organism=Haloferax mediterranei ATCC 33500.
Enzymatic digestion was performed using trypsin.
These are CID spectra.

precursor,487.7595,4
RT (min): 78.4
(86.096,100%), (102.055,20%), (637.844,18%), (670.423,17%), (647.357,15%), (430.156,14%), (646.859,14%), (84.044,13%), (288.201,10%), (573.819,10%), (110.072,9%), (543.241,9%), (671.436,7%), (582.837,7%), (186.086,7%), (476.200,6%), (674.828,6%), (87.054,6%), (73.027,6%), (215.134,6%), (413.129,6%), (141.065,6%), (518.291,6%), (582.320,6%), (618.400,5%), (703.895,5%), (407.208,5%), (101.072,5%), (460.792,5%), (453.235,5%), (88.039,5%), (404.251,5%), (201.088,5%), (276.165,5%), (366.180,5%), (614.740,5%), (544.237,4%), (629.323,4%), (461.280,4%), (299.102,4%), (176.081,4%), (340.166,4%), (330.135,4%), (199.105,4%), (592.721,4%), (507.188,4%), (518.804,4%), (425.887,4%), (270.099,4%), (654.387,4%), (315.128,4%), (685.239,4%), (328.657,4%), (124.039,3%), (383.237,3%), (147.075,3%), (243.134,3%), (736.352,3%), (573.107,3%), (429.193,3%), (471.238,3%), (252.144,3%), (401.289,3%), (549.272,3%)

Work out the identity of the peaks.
{"y2": 288.201, "y3": 401.289, "y6": 670.423, "y7²⁺": 404.251, "y8²⁺": 460.792, "y9²⁺": 518.291, "y10²⁺": 582.320, "y11²⁺": 646.859, "b2": 186.086, "b3": 315.128, "b4": 430.156, "b5": 543.241, "y10-NH3²⁺": 573.819, "y11-H2O²⁺": 637.844, "b4-NH3": 413.129, "a1": 87.054, "PT internal": 199.105, "AE internal": 201.088, "LE internal": 243.134, "Imm-E-H2O": 84.044, "Imm-L/I": 86.096, "Imm-D": 88.039, "Imm-Q": 101.072, "Imm-E": 102.055, "Imm-H": 110.072, "y11²⁺ iso1": 647.357}

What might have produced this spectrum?
1. NAEDLLEQDIHPTAIIR, probability 99%